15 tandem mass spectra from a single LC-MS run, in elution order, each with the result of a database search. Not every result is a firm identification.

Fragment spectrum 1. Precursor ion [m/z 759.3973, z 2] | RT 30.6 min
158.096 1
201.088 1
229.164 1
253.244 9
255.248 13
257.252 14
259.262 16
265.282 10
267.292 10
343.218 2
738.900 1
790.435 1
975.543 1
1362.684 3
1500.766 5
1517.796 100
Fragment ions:
790.44 b5
1517.80 parent
Candidates, best first:
* (tmtpro)-SAAQQQGAEAPR 0.60
* other 0.40
Neutral mass: 1516.780 Da

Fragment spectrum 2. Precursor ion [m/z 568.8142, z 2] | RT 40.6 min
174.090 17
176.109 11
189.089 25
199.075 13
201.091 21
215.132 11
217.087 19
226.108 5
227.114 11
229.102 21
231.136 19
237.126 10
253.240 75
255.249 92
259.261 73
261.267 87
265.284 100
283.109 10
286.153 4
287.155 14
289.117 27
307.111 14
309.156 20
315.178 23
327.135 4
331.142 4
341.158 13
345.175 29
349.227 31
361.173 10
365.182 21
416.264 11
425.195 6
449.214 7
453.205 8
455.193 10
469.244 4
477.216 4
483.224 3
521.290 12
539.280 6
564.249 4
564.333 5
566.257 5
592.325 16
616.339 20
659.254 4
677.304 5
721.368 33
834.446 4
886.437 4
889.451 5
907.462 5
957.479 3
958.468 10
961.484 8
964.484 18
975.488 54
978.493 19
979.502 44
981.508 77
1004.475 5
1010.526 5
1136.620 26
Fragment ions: no assignments
Candidates, best first: no reliable match
Neutral mass: 1135.614 Da

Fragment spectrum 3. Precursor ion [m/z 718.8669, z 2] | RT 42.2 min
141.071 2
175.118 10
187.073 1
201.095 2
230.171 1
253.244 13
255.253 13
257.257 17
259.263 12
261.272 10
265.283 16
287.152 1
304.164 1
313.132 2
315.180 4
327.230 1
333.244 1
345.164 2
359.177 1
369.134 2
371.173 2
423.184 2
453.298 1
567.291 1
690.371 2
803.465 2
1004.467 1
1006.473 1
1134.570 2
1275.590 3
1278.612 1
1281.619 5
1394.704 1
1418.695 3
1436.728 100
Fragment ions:
175.12 y1
304.16 y2
1004.47 y9
690.37 b4
803.47 b5
1436.73 parent
Candidates, best first:
* (tmtpro)-QGAELSNEER 0.90
Precursor error: -2.5 ppm; Explained intensity: 49%; Bond coverage: 5 of 9; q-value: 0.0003; Neutral mass: 1435.719 Da

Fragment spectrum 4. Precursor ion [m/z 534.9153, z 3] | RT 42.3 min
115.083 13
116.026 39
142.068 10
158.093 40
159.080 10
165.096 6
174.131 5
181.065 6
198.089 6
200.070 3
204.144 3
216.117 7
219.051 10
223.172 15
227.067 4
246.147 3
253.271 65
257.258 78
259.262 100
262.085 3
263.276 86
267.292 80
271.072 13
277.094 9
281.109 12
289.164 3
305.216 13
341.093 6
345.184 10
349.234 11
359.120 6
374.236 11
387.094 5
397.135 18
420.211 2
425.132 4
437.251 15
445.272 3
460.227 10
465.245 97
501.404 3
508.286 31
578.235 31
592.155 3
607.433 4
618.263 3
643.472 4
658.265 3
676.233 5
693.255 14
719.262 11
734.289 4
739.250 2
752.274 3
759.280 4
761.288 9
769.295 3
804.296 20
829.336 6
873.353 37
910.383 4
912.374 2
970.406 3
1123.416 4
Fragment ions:
289.16 y3
578.24 y5
873.35 y8
970.41 y9
465.25 b1
158.09 y1-NH3
281.11 y5-NH3^2+
676.23 y6-NH3
759.28 y7-NH3
437.25 a1
508.29 a2
305.22 intact tag
Candidates, best first:
* (tmtpro)-C(cam)APPPT(-h2o)DC(cam)EGGR 0.90
Precursor error: -0.6 ppm; Explained intensity: 28%; Bond coverage: 5 of 11; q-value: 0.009; Taxon: Cricetulus griseus; Neutral mass: 1601.724 Da

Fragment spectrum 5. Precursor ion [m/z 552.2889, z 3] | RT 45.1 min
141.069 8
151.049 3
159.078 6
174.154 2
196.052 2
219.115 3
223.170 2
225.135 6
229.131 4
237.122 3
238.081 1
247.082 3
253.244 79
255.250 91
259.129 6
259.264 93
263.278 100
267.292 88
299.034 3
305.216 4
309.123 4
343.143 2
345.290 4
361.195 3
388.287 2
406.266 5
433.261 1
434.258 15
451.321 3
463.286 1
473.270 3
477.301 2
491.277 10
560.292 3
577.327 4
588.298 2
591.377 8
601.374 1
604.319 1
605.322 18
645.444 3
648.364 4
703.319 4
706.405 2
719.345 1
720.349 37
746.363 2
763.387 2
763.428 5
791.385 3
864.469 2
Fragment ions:
451.32 y1
591.38 y3
706.41 y4
763.43 y5
864.47 y6
434.26 b1
491.28 b2
605.32 b3
720.35 b4
791.39 b5
473.27 b2-H2O
588.30 b3-NH3
703.32 b4-NH3
406.27 a1
463.29 a2
577.33 a3
763.39 a5
305.22 intact tag
Candidates, best first:
* (tmtpro)-EGNDATGDGT(-h2o)K(tmtpro) 0.80
* (tmtpro)-EGNDATGD(-h2o)GTK(tmtpro) 0.10
* other 0.10
Too few site-determining ions to place the modification firmly.
Taxon: Cricetulus griseus; Neutral mass: 1653.845 Da

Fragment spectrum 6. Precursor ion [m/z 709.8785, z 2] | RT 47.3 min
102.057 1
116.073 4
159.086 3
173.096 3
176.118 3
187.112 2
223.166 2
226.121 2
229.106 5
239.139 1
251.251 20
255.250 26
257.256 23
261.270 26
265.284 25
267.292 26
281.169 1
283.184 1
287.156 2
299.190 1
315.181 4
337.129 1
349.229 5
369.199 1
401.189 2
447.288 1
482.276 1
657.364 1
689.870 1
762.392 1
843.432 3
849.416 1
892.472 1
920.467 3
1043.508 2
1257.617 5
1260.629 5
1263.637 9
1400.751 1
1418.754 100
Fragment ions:
657.36 y6
843.43 y8
1043.51 y10
447.29 b2
762.39 b5
849.42 b6
920.47 b7
482.28 y4-NH3
892.47 a7
1418.75 parent
Candidates, best first:
* (tmtpro)-AAEGESAPQVR 0.85
* other 0.15
Precursor error: -4.3 ppm; Explained intensity: 35%; Bond coverage: 6 of 10; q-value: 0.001; Neutral mass: 1417.742 Da

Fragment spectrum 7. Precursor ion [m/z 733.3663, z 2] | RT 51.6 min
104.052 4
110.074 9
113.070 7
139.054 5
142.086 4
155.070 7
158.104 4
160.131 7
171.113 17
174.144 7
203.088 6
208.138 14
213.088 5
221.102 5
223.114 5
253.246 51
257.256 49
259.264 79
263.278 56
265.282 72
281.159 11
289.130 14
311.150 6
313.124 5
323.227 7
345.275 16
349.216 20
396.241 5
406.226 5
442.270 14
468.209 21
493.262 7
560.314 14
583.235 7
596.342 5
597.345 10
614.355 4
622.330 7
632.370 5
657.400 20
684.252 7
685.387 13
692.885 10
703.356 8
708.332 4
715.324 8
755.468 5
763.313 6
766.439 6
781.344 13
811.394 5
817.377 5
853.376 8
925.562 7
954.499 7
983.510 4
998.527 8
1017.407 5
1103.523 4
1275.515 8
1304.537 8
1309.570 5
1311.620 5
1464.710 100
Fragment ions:
468.21 y5
583.24 y6
781.34 y8
442.27 b1
614.36 b3
685.39 b4
998.53 b7
763.31 y8-H2O
596.34 b3-H2O
657.40 a4
110.07 H immonium
Candidates, best first:
* (tmtpro)-HTAAPTDPT(-h2o)DGP 0.20
* (tmtpro)-HTAAPTDPTD(-h2o)GP 0.10
* other 0.70
Too few site-determining ions to place the modification firmly.
Neutral mass: 1464.718 Da

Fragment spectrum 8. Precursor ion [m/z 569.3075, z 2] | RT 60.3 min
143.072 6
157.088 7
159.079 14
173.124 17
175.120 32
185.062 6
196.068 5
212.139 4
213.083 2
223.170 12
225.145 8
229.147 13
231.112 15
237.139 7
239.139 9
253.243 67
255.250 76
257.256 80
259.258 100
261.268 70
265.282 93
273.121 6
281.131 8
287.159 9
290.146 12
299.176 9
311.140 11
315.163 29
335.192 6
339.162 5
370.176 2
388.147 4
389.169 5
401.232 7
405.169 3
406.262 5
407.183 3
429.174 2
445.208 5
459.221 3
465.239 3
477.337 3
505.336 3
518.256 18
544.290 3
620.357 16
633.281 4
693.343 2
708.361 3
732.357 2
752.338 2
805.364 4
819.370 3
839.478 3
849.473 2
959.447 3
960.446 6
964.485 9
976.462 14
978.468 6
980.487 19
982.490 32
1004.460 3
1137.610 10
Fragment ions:
175.12 y1
290.15 y2
405.17 y3
518.26 y4
633.28 y5
732.36 y6
406.26 b1
505.34 b2
620.36 b3
273.12 y2-NH3
388.15 y3-NH3
477.34 a2
1137.61 parent
Candidates, best first:
* (tmtpro)-TVDIDDR 0.85
* other 0.15
Precursor error: +0.6 ppm; Explained intensity: 13%; Bond coverage: 6 of 6; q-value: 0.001; Neutral mass: 1136.600 Da

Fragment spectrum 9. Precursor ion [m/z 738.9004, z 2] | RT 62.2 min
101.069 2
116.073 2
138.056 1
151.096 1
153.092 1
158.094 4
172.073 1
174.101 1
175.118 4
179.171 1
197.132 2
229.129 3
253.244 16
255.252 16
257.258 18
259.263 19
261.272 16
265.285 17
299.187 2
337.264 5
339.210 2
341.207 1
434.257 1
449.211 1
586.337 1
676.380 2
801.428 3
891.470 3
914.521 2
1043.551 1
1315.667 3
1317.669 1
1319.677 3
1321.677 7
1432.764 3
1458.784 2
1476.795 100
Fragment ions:
175.12 y1
586.34 y5
801.43 y8
914.52 y9
1043.55 y10
434.26 b1
676.38 b3
891.47 b6
158.09 y1-NH3
1476.80 parent
Candidates, best first:
* (tmtpro)-EELGGTPVQSR 0.85
* other 0.15
Precursor error: -2.9 ppm; Explained intensity: 45%; Bond coverage: 5 of 10; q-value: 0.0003; Neutral mass: 1475.786 Da

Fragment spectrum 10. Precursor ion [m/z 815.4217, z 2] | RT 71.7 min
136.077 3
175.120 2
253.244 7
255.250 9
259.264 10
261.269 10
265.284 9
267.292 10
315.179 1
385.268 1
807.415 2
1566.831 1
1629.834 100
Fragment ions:
175.12 y1
1629.83 parent
136.08 Y immonium
Candidates, best first:
* (tmtpro)-AASEESSVLYNR 0.60
* other 0.40
Neutral mass: 1628.829 Da

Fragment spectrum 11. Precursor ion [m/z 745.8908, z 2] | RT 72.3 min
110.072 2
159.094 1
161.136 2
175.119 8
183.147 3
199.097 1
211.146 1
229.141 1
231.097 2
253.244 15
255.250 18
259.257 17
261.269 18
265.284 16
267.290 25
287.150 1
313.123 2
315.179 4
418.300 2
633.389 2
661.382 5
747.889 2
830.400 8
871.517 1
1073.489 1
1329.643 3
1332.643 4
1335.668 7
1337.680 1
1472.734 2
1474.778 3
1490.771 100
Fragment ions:
175.12 y1
830.40 y7
1073.49 y9
418.30 b1
661.38 b3
871.52 b5
633.39 a3
1490.77 parent
Candidates, best first:
* (tmtpro)-LNEPLSNEDR 0.70
* other 0.30
Neutral mass: 1489.767 Da

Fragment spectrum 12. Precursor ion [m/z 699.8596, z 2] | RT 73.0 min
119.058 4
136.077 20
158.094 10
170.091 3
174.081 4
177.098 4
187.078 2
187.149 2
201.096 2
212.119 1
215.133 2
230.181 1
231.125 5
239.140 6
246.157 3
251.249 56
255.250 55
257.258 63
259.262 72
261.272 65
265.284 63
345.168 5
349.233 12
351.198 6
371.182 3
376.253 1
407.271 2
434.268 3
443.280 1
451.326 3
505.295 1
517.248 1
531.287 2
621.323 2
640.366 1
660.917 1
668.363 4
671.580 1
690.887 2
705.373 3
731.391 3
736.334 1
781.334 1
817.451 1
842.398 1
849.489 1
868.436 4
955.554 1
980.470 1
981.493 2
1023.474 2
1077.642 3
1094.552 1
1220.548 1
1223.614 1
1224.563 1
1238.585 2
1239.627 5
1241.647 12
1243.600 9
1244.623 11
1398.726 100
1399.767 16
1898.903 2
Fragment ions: no assignments
Candidates, best first: no peptide assigned
Neutral mass: 1397.705 Da

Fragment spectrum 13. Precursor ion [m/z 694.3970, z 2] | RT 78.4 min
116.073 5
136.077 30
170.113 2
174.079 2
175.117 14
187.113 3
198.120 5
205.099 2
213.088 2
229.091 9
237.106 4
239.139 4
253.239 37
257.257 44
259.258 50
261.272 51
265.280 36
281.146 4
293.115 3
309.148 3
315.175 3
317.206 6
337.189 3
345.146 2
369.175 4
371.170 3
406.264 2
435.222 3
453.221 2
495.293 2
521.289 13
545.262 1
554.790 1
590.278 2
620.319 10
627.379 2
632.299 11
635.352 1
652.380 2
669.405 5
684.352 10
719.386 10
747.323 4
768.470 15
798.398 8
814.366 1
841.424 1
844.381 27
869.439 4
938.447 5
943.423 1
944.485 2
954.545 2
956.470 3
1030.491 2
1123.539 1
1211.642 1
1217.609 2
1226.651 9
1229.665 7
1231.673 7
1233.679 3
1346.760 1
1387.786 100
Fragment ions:
175.12 y1
669.41 y6
768.47 y7
954.55 y9
620.32 b3
719.39 b4
944.49 b6
652.38 y6-NH3
406.26 a1
1387.79 parent
Candidates, best first:
* (tmtpro)-EADVPQGVIR 0.55
* other 0.45
Neutral mass: 1386.779 Da

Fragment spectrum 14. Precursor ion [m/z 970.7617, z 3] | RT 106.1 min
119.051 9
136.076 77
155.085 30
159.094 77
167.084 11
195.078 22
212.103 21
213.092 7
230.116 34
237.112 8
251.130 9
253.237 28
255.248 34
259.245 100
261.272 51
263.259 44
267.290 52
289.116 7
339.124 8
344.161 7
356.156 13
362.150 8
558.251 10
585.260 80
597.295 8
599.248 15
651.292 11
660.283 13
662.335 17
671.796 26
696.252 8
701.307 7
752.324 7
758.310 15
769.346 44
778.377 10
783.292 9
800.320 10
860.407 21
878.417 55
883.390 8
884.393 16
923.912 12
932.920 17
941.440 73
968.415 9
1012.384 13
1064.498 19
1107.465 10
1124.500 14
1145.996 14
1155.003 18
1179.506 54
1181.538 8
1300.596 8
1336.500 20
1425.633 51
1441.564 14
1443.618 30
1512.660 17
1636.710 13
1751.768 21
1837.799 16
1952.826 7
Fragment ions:
230.12 y2
344.16 y3
585.26 y6
662.34 b3
878.42 b5
1064.50 b6
1179.51 b7
1443.62 b9
212.10 y2-H2O
1012.38 y11-NH3
1124.50 y12-H2O
860.41 b5-H2O
1425.63 b9-H2O
1636.71 b11-H2O
1751.77 b12-NH3
356.16 PGSN internal
597.30 PNLSGQ internal
136.08 Y immonium
159.09 W immonium
Candidates, best first:
* (tmtpro)-NDQDTWDYTNPNLSGQGDPGSNPN 0.90
Precursor error: -1.0 ppm; Explained intensity: 42%; Bond coverage: 8 of 23; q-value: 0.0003; Neutral mass: 2909.263 Da

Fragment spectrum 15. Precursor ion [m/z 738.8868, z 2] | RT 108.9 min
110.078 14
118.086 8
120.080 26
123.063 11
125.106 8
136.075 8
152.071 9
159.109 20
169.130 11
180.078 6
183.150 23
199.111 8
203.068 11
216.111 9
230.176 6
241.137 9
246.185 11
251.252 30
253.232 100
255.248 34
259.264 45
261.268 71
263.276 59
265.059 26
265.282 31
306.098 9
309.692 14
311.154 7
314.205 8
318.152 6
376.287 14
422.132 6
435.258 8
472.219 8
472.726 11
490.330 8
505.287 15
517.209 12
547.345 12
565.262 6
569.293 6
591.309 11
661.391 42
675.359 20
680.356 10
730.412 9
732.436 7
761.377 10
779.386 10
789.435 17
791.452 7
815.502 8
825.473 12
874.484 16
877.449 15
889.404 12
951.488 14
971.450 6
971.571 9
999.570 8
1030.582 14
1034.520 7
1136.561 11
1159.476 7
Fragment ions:
118.09 y1
314.21 y3
547.35 b2
661.39 b3
874.48 b5
1034.52 b6
Candidates, best first:
* (tmtpro)-ELNNVC(cam)EPVV 0.55
* other 0.45
Neutral mass: 1475.759 Da

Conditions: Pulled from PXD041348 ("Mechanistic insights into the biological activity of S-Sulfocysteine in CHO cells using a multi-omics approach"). Species sampled: Cricetulus griseus. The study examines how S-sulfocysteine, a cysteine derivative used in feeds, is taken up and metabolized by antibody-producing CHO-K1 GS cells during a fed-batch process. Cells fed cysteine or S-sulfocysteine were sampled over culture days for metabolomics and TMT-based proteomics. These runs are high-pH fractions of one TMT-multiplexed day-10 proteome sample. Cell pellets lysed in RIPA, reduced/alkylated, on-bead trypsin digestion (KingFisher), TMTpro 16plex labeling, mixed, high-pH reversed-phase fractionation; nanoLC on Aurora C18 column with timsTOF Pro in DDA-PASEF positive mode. The sample: run type: fraction series; strain: CHO-K1 GS; material: cells; extract: tryptic peptides, high pH reversed-phase fraction; fraction: fraction 1. Peptides were produced with trypsin as the protease. Which instrument? timsTOF Pro.